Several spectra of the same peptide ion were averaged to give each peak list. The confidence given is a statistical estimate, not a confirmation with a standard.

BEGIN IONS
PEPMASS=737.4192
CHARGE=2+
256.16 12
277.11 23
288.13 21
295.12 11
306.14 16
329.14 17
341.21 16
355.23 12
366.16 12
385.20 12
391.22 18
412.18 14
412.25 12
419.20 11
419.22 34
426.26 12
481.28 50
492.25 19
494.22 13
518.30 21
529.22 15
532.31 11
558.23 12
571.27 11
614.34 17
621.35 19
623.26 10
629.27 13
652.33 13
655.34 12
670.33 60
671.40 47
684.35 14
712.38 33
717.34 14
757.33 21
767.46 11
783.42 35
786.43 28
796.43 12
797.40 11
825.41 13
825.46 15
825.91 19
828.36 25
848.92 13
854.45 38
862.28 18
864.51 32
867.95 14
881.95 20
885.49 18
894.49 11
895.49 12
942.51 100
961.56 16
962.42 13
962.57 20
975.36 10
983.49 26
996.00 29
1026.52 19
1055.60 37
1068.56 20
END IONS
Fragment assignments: 671.40 is y7; 786.43 is y8; 885.49 is y9; 942.51 is y10; 1055.60 is y11; 306.14 is b3; 419.22 is b4; 532.31 is b5; 288.13 is b3-H2O; 391.22 is a4; 341.21 is int VAGL; 355.23 is int ALIG
Peptide candidates:
#1 FSALIGVDPVAGLSK - 90%
PTMs: none
Chemical formula: C68H112N16O20
Calculated monoisotopic mass: 1472.8239 Da
Cleavages seen: 6 of 14
Residues whose order the peaks leave open: F1-A3, P9-K15

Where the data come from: Species of origin: Zea mays. Fragmentation was done with CID.